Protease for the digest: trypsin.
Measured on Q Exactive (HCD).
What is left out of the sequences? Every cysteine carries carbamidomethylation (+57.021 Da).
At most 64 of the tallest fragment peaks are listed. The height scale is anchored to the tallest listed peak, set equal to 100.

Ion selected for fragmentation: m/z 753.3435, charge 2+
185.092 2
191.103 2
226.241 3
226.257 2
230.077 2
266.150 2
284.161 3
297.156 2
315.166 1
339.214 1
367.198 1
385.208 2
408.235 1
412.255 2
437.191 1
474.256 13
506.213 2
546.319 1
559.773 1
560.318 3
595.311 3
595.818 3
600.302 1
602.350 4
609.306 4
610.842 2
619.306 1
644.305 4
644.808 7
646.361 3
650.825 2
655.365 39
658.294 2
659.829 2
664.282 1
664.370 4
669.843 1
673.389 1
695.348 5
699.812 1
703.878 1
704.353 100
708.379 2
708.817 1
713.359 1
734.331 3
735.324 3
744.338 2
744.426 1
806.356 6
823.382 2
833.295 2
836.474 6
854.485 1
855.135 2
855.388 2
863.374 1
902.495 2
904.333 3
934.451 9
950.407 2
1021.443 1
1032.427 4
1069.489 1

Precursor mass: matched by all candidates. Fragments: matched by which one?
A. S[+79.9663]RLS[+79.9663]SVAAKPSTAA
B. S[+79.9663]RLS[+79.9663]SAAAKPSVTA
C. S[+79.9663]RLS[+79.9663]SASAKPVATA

B
b and y ions with a match: 6 for A, 15 for B and 9 for C.

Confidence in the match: 98%
Annotated peaks:
- precursor-98^2+, 704.353
- y5, 474.256
- b9-98, 934.451
- b8-98, 806.356
- b9, 1032.427
- y6, 602.350
- b12-98^2+, 609.306
- b7-98, 735.324
- internal PSV, 284.161
- b8, 904.333
- internal PSV-18, 266.150
- b13-98^2+, 659.829
- internal KPSV, 412.255
- b4-98, 506.213
- precursor-18^2+, 744.338
- y10, 902.495
- internal PSVT, 385.208
- b12^2+, 658.294
- y2, 191.103
- internal PS, 185.092
- b7, 833.295
- b3-98, 339.214
- y9^2+, 408.235
- y7, 673.389
- b6-98, 664.282
- y11, 1069.489
- y8, 744.426
- y13^2+, 669.843
- b13-18^2+, 699.812
- b13^2+, 708.817
- b3, 437.191
- b11-98^2+, 559.773